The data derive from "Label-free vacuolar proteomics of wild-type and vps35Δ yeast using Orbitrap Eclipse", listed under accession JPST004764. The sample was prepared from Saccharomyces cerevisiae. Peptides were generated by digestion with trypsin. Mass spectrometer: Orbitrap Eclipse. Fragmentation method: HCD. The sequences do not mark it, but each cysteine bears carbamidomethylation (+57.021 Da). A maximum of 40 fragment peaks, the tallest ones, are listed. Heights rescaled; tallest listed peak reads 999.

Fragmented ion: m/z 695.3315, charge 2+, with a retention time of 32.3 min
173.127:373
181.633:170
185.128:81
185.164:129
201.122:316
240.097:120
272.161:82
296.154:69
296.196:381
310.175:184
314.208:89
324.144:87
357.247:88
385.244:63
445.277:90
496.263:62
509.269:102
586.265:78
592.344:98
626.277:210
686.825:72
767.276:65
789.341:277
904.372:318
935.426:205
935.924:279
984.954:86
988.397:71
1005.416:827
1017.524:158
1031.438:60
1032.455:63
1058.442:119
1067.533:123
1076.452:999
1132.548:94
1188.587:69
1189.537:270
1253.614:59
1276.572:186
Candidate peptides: {"LSIATDYSNDYK": "firm, 99%"}
PTMs: none
Chemical formula: C61H92N14O23
Theoretical neutral mass: 1388.6460 Da
Cleavages seen: 8 of 11
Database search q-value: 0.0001
Source protein: Ceramide very long chain fatty acid hydroxylase SCS7 (SCS7, Q03529)
Protein positions: 132-143
Observed mass: 1388.648 Da
Annotation: 173.127 (a2); 185.128 (int. IA); 201.122 (b2); 272.161 (int. SIA); 296.196 (b3-H2O); 310.175 (y2); 314.208 (b3); 357.247 (a4); 385.244 (b4); 586.265 (y10-H2O++); 626.277 (y5); 789.341 (y6); 904.372 (y7); 988.397 (y8-NH3); 1005.416 (y8); 1058.442 (y9-H2O); 1076.452 (y9); 1189.537 (y10); 1276.572 (y11)